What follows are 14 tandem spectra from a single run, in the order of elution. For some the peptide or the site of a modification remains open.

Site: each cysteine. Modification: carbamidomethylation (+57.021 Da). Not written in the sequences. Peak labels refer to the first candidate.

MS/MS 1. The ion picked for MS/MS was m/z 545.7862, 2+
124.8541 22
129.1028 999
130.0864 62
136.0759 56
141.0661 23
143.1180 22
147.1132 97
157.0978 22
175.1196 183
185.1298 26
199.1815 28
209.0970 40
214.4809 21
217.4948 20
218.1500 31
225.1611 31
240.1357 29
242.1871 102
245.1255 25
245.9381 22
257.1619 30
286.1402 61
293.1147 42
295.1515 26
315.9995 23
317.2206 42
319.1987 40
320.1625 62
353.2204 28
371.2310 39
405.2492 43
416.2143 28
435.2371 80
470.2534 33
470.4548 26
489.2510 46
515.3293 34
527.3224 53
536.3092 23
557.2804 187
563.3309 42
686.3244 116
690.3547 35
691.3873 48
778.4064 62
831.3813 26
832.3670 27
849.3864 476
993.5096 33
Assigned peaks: 175.1196 is y_1 +R, 470.2534 is y_4 +GTH, 557.2804 is y_5 +S, 686.3244 is y_6 +E, 849.3864 is y_7 +Y, 242.1871 is b_2 +LK, 405.2492 is b_3 +Y, 295.1515 is y_2-NH3, 831.3813 is y_7-H2O, 832.3670 is y_7-NH3, 225.1611 is b_2-NH3, 136.0759 is Y immonium
Proposed peptide: LKYESGTHR
Conf.: 95%
Alternative assignments: none in contention

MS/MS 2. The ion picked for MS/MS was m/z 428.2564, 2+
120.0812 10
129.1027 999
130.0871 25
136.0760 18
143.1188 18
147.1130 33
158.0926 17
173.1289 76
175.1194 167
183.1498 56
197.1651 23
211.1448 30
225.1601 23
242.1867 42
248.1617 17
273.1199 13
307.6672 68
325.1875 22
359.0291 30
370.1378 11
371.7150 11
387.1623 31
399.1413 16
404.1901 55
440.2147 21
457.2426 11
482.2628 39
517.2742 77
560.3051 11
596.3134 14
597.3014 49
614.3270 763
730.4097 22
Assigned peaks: 175.1194 is y_1 +R, 404.1901 is y_3 +ND, 517.2742 is y_4 +L, 614.3270 is y_5 +P, 307.6672 is y_5^2, 371.7150 is y_6^2 +K, 242.1867 is b_2 +LK, 158.0926 is y_1-NH3, 273.1199 is y_2-NH3, 387.1623 is y_3-NH3, 596.3134 is y_5-H2O, 597.3014 is y_5-NH3, 225.1601 is b_2-NH3, 183.1498 is int(PL-CO), 211.1448 is int(PL), 325.1875 is int(PLN), 440.2147 is int(PLND)
Proposed peptide: LKPLNDR
Conf.: 95%
Alternative assignments: none in contention

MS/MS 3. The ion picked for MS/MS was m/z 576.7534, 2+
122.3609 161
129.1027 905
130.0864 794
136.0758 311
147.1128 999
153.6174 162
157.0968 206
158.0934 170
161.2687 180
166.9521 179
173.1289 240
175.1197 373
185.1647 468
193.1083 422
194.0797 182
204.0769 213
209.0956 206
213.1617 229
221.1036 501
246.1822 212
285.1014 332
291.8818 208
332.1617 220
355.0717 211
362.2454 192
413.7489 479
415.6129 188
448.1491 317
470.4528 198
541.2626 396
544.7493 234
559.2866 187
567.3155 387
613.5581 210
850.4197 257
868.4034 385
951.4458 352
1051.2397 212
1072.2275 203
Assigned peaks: 147.1128 is y_1 +K, 246.1822 is y_2 +V, 567.3155 is y_5 +GYT, 868.4034 is y_8 +GED, 285.1014 is b_2 +HM[Oxidation], 129.1027 is y_1-H2O, 130.0864 is y_1-NH3, 951.4458 is y_9-CH4SO, 221.1036 is b_2-CH4SO, 136.0758 is Y immonium
Proposed peptide: HM[Oxidation]GEDGYTVK
Conf.: 80%
Alternative assignments: none in contention

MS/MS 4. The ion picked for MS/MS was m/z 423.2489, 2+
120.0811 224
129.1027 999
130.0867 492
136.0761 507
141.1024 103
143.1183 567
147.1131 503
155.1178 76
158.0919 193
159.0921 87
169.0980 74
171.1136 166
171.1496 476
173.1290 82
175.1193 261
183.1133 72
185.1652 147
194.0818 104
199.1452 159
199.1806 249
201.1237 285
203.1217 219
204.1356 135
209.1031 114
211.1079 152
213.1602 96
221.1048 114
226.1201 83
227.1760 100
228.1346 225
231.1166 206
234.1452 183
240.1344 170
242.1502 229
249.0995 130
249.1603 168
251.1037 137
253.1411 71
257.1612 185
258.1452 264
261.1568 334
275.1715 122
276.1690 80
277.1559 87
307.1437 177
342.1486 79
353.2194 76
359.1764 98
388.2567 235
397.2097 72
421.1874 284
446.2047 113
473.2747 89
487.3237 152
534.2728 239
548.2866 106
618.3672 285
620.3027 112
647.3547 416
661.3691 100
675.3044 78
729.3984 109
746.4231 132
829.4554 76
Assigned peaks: 147.1131 is y_1 +K, 275.1715 is y_2 +Q, 388.2567 is y_3 +L, 487.3237 is y_4 +V, 618.3672 is y_5 +M, 746.4231 is y_6 +Q, 228.1346 is b_2 +VQ, 359.1764 is b_3 +M, 129.1027 is y_1-H2O, 130.0867 is y_1-NH3, 257.1612 is y_2-H2O, 258.1452 is y_2-NH3, 729.3984 is y_6-NH3, 211.1079 is b_2-NH3, 342.1486 is b_3-NH3
Proposed peptide: VQMVLQK
Conf.: 95%
Alternative assignments: none in contention

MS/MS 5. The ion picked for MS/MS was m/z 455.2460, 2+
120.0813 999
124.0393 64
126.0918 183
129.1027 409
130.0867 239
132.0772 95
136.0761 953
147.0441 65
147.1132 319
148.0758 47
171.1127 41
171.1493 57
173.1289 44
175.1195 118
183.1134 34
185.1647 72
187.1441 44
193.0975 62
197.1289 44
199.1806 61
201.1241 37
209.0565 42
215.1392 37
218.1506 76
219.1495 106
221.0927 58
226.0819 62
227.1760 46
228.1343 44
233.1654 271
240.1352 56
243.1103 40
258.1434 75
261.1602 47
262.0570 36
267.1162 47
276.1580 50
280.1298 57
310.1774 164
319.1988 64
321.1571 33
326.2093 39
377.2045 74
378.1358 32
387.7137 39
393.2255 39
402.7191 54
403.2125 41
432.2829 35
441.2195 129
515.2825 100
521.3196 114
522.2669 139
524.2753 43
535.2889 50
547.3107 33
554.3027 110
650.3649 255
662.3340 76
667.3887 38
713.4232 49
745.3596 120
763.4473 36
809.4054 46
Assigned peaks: 147.1132 is y_1 +K, 310.1774 is y_2 +Y, 441.2195 is y_3 +M, 554.3027 is y_4 +I, 667.3887 is y_5 +L, 243.1103 is b_2 +NQ, 129.1027 is y_1-H2O, 130.0867 is y_1-NH3, 650.3649 is y_5-NH3, 226.0819 is b_2-NH3, 136.0761 is Y immonium
Proposed peptide: NQLIMYK
Conf.: 85%
Alternative assignments: none in contention

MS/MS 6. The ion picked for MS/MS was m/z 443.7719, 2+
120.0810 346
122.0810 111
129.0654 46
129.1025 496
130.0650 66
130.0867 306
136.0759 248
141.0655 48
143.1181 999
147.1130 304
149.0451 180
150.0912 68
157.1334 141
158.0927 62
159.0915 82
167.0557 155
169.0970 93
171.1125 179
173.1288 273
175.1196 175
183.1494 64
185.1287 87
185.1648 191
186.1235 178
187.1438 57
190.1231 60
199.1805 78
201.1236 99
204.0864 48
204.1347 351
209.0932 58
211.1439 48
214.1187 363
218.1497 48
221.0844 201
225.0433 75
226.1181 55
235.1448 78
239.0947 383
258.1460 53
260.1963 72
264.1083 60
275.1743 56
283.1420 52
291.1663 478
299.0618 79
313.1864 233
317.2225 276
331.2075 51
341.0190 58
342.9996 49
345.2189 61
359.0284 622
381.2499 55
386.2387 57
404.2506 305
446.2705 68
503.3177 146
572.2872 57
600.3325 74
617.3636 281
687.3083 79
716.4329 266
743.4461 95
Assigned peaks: 147.1130 is y_1 +K, 204.1347 is y_2 +G, 291.1663 is y_3 +S, 404.2506 is y_4 +I, 503.3177 is y_5 +V, 617.3636 is y_6 +N, 716.4329 is y_7 +V, 171.1125 is b_2 +GI, 129.1025 is y_1-H2O, 130.0867 is y_1-NH3, 186.1235 is y_2-H2O, 386.2387 is y_4-H2O, 600.3325 is y_6-NH3, 143.1181 is a_2, 258.1460 is int(ISG), 313.1864 is int(VNV)
Proposed peptide: GIVNVISGK
Conf.: 99%
Alternative assignments: none in contention

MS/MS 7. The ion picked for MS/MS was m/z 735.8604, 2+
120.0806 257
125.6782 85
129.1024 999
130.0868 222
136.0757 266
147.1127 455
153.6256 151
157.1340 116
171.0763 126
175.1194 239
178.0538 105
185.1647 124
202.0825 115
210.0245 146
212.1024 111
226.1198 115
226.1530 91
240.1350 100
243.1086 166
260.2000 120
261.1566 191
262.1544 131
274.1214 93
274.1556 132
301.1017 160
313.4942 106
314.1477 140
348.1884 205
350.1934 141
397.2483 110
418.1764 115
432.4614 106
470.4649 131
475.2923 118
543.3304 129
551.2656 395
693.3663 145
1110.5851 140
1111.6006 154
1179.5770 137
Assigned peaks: 147.1127 is y_1 +K, 260.2000 is y_2 +I, 475.2923 is y_4 +TN, 693.3663 is y_6 +MS, 1179.5770 is y_10, 129.1024 is y_1-H2O, 130.0868 is y_1-NH3, 274.1556 is b_2-H2O, 136.0757 is Y immonium
Proposed peptide: KYDEELMSTNIK
Conf.: 90%
Alternative assignments: none in contention

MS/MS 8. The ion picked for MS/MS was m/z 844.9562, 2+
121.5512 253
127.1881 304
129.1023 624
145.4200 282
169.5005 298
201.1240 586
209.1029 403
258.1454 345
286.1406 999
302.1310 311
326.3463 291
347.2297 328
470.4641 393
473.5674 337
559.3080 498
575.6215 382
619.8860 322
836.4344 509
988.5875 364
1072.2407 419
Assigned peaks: 347.2297 is y_3 +LSK, 559.3080 is y_5 +PD, 286.1406 is b_3 +IGD, 129.1023 is y_1-H2O, 258.1454 is a_3, 836.4344 is p-NH3^2
Proposed peptide: IGDINSTTVTKPDLSK
Conf.: 60%
Alternative assignments: none in contention

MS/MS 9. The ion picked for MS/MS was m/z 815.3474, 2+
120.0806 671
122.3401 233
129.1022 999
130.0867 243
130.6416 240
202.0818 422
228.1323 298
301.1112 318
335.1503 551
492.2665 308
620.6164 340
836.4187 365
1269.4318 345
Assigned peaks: none made
Proposed peptide: unidentified

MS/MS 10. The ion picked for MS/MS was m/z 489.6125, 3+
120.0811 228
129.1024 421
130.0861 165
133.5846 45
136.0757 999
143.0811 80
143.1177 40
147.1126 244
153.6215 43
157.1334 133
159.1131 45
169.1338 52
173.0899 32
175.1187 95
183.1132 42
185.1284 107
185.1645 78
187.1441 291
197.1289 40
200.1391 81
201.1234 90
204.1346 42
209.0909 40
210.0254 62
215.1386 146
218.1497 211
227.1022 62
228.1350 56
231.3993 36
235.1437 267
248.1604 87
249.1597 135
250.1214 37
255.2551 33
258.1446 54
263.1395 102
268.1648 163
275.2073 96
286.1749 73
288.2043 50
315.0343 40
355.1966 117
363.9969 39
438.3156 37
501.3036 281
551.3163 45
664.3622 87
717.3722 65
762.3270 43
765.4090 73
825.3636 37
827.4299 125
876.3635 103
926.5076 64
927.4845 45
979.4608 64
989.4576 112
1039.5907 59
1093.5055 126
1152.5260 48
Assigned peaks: 147.1126 is y_1 +K, 275.2073 is y_2 +K, 501.3036 is y_4 +PE, 664.3622 is y_5 +Y, 827.4299 is y_6 +Y, 926.5076 is y_7 +V, 1039.5907 is y_8 +L, 143.0811 is b_2 +AA, 129.1024 is y_1-H2O, 130.0861 is y_1-NH3, 268.1648 is int(LAT-H2O), 286.1749 is int(LAT), 355.1966 is int(PEK), 136.0757 is Y immonium
Proposed peptide: AALATLVYYPEKK
Conf.: 98%
Alternative assignments: none in contention

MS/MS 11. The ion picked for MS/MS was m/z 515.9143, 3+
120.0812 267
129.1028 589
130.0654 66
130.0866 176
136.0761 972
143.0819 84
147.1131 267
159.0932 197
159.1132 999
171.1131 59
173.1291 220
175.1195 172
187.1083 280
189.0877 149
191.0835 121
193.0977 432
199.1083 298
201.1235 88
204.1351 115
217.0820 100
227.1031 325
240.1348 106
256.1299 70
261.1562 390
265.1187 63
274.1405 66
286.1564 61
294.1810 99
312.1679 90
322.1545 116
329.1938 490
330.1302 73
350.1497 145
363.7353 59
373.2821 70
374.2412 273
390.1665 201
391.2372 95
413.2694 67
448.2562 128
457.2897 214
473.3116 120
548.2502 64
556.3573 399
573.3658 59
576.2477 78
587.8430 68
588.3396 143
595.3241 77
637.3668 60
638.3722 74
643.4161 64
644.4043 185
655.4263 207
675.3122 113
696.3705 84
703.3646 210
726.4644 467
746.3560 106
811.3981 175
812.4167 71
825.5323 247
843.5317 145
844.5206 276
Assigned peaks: 147.1131 is y_1 +K, 204.1351 is y_2 +G, 261.1562 is y_3 +G, 374.2412 is y_4 +I, 473.3116 is y_5 +V, 588.3396 is y_6 +D, 703.3646 is y_7 +D, 129.1028 is y_1-H2O, 130.0866 is y_1-NH3, 187.1083 is y_2-NH3, 286.1564 is y_6-NH3^2, 240.1348 is b_2-H2O, 330.1302 is int(DDV), 120.0812 is F immonium, 136.0761 is Y immonium
Proposed peptide: EKGFYSMDDVIGGK
Conf.: 98%
Alternative assignments: none in contention
Likely also present: GSPEYWVAVVKPGR, 3+, precursor 515.61. Ions: 175.1195 is y_1, 329.1938 is y_3, 457.2897 is y_4, 556.3573 is y_5, 655.4263 is y_6, 726.4644 is y_7, 825.5323 is y_8

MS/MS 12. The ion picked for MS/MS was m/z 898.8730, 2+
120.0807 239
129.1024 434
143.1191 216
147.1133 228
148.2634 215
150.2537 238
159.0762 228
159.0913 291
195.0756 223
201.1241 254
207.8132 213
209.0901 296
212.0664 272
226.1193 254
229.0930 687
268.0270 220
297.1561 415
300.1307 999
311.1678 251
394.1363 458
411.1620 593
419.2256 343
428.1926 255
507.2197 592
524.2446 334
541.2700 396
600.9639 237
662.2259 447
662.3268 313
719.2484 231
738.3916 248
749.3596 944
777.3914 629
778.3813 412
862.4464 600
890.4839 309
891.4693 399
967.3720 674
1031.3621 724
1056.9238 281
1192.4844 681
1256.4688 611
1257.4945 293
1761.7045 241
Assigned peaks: 1031.3621 is y_10, 1256.4688 is y_13 +PGA, 229.0930 is b_2 +NN, 300.1307 is b_3 +A, 428.1926 is b_5 +AG, 541.2700 is b_6 +L, 212.0664 is b_2-NH3, 411.1620 is b_5-NH3, 524.2446 is b_6-NH3, 749.3596 is b_9-NH3, 226.1193 is int(PGA)
Proposed peptide: NNAAGLPGAPGMGGMDGM[Oxidation]Y
Conf.: 35%
Alternative assignments: NNAAGLPGAPGM[Oxidation]GGMDGMY [30%]; NNAAGLPGAPGMGGM[Oxidation]DGMY [25%]
The doubt is over which residue is modified.

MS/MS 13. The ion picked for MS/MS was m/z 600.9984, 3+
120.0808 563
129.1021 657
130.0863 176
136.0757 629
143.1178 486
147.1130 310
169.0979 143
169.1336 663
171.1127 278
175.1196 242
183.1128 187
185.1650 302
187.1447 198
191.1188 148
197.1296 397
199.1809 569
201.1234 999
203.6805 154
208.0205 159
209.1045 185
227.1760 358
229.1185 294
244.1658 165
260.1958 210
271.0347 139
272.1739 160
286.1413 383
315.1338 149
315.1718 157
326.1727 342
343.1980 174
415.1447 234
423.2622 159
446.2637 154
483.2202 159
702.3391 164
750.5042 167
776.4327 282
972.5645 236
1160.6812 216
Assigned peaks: none made
Proposed peptide: unassigned

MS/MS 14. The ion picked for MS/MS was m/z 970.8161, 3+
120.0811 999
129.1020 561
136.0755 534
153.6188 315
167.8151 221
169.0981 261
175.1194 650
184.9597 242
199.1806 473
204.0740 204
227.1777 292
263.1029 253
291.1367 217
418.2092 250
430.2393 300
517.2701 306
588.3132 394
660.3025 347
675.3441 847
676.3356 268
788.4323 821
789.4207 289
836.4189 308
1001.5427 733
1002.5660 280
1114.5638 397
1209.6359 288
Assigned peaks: 175.1194 is y_1 +R, 517.2701 is y_4 +IND, 588.3132 is y_5 +A, 675.3441 is y_6 +S, 788.4323 is y_7 +I, 1001.5427 is y_9 +NV, 227.1777 is b_2 +LI, 1114.5638 is b_10, 1209.6359 is b_11-H2O, 199.1806 is a_2, 263.1029 is int(FD), 120.0811 is F immonium, 136.0755 is Y immonium
Proposed peptide: LIGDYLHQSSIFDEQYNVISAINDR
Conf.: 90%
Alternative assignments: none in contention

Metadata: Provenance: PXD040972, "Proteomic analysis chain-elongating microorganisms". A chain-elongating enrichment culture dominated by Clostridium kluyveri was grown in batch bioreactors with ethanol as the only substrate (or with added acetate or butyrate) to test whether the catabolic stoichiometry shifts, for example to direct ethanol-to-hexanoate conversion. Whole-cell shotgun proteomics compared biomass from the inoculum with samples taken at the start of later metabolic phases of the ethanol-only batch, each injected in technical replicate. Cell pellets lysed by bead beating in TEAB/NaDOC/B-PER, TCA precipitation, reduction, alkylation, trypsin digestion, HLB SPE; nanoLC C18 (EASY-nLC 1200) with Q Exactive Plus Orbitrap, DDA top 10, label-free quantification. Sample details: organism: Clostridium kluyveri-dominated enrichment culture; material: cell pellet; medium: mineral medium. The proteins underwent trypsin digestion. For these spectra the fragmentation method was HCD.